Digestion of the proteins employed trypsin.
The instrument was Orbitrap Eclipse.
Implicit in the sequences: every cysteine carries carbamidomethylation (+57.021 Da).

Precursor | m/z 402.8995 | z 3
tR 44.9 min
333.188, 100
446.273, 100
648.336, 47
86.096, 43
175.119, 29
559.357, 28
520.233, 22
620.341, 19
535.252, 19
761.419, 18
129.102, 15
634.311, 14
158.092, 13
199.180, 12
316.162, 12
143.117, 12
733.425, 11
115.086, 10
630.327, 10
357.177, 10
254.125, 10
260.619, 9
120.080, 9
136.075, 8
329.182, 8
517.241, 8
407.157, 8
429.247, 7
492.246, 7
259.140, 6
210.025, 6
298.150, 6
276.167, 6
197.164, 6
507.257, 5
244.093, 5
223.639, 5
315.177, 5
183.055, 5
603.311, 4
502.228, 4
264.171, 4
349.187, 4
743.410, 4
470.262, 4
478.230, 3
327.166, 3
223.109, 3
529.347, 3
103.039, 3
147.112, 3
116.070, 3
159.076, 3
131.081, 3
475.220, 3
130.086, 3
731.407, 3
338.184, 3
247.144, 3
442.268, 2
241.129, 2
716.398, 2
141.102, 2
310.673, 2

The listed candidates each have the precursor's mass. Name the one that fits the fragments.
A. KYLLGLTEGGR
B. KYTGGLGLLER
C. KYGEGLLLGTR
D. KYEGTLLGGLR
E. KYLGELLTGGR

KYGEGLLLGTR, choice C.

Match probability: 0.99
Peak identities: [(175.119, "y1"), (276.167, "y2"), (333.188, "y3"), (446.273, "y4"), (223.639, "y4++"), (559.357, "y5"), (349.187, "b3"), (478.230, "b4"), (535.252, "b5"), (648.336, "b6"), (761.419, "b7"), (158.092, "y1-NH3"), (259.140, "y2-NH3"), (315.177, "y3-H2O"), (316.162, "y3-NH3"), (429.247, "y4-NH3"), (517.241, "b5-H2O"), (630.327, "b6-H2O"), (743.410, "b7-H2O"), (264.171, "a2"), (507.257, "a5"), (620.341, "a6"), (733.425, "a7"), (131.081, "GT-CO internal"), (159.076, "GT internal"), (244.093, "GEG internal"), (357.177, "GEGL internal"), (407.157, "YGEG internal"), (86.096, "immonium L/I"), (136.075, "immonium Y")]